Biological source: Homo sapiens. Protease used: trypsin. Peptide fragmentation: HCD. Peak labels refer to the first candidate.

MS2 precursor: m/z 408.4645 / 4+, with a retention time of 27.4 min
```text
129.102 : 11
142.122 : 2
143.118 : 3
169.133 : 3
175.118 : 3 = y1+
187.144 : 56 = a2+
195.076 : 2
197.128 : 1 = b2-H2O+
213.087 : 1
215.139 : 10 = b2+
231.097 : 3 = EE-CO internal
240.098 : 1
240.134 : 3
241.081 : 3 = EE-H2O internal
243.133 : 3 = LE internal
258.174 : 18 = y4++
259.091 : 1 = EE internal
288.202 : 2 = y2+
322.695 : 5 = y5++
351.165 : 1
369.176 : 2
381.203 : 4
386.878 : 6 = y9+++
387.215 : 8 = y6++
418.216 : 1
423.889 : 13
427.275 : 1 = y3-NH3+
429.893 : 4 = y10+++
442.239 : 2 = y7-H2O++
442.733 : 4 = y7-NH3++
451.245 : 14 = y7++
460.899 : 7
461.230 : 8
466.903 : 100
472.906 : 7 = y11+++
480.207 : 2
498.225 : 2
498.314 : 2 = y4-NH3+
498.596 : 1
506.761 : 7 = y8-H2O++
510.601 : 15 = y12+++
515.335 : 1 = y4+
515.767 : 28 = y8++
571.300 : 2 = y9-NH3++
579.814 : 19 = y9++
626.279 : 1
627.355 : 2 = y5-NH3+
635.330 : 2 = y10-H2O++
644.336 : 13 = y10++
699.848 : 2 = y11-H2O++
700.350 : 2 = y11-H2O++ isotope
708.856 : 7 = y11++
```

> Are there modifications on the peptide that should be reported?
Negative.

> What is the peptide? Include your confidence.
- TLEEKEQEEARLR, 0.99

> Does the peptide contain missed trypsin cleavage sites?
Yes: after K5 and R11 (2 in all).

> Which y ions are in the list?
y1, y2, y4, y5, y6, y7, y8, y9, y10, y11 and y12.

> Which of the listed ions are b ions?
b2.